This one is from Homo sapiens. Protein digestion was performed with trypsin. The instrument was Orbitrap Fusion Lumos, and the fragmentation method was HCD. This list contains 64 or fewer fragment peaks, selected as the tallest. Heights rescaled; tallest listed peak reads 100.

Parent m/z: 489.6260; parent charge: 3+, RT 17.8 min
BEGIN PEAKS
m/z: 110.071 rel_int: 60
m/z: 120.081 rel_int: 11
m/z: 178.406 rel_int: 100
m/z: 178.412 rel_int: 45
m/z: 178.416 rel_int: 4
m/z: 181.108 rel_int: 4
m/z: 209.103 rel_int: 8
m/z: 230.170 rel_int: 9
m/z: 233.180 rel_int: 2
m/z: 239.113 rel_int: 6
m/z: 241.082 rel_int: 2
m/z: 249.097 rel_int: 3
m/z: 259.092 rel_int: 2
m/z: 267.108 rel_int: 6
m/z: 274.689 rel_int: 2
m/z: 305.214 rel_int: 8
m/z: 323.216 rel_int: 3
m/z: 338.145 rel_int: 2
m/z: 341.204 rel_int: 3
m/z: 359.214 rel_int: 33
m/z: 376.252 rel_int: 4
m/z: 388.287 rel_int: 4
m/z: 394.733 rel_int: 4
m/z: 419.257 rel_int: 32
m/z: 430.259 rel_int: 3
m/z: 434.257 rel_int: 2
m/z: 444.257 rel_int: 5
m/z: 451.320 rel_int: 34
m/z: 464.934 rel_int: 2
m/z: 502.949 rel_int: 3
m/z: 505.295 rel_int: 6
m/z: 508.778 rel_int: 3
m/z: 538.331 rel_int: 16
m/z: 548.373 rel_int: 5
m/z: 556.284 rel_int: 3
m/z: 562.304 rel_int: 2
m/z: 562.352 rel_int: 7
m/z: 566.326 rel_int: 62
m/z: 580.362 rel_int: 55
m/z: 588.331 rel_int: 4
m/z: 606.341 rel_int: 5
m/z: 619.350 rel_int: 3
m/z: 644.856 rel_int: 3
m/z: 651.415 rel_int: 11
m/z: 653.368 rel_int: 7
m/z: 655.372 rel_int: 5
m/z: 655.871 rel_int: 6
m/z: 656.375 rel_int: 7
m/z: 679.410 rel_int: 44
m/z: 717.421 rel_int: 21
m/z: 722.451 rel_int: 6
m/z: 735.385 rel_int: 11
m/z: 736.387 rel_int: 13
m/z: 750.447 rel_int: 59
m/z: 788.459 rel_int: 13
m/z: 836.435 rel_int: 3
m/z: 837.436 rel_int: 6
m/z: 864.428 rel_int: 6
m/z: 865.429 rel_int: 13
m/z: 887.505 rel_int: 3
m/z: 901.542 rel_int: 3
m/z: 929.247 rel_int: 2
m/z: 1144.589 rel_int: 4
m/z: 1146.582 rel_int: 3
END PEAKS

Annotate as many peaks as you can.
451.320: y1 +K[+304.2071], 580.362: y2 +E, 717.421: y3 +H, 359.214: y3 2+, 788.459: y4 +A, 394.733: y4 2+, 901.542: y5 +L, 419.257: b1 +[+304.2071]-N, 566.326: b2 +F, 679.410: b3 +L, 750.447: b4 +A, 887.505: b5 +H, 444.257: b5 2+, 508.778: b6 2+ +E, 562.352: y2-H2O, 538.331: a2, 651.415: a3, 722.451: a4, 181.108: int AH-CO, 209.103: int AH, 239.113: int HE-CO, 249.097: int HE-H2O, 267.108: int HE, 338.145: int AHE, 110.071: H immonium, 120.081: F immonium, 305.214: whole tag

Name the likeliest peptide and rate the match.
* [+304.2071]-NFLAHEK[+304.2071]: high

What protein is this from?
Elongation factor 1-delta (EEF1D, P29692), residues 4 to 10.

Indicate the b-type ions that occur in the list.
b1, b2, b3, b4, b5 and b6.

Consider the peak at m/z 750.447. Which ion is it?
Peak at m/z 750.447, assigned b4: the first 4 residues (NFLA), charge 1+.

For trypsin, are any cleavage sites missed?
No site was missed.